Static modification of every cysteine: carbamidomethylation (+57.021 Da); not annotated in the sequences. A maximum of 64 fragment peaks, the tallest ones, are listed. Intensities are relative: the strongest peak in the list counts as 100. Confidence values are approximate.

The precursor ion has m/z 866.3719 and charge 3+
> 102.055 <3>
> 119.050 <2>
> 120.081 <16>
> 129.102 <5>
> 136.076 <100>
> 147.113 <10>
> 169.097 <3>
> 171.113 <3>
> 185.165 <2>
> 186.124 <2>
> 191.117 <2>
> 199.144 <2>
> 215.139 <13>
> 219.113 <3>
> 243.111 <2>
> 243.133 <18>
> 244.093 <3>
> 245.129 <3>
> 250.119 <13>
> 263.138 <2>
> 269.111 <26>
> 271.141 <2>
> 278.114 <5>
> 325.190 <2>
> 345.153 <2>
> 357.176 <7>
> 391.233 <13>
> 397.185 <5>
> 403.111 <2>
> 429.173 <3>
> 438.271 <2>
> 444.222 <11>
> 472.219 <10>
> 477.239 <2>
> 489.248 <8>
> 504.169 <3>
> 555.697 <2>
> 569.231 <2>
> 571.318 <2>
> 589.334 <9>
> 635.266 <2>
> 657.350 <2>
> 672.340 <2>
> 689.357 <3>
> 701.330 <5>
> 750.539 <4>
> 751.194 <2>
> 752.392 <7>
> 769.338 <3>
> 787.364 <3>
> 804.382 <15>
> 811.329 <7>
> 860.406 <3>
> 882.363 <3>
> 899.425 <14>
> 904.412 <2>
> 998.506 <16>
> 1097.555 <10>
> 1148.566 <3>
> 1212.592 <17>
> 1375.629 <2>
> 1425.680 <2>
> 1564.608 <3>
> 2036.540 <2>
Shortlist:
1) AFGNVSLDPGNQGGAGGDAGAGDDDLYS (uncertain)
Fragment assignments: 120.081 immonium F | 136.076 immonium Y | 191.117 a2 | 219.113 b2 | 244.093 int. GDA | 269.111 y2 | 472.219 b5-NH3 | 689.357 b7 | 804.382 b8

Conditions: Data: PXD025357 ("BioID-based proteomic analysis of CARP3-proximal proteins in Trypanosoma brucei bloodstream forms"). organism=Trypanosoma brucei. The sample: material: cells; time: bloodstream form. Enzyme: trypsin. Source instrument: Q Exactive. The peak lists were processed by MaxQuant, which moves fragments of known charge to their 1+ m/z.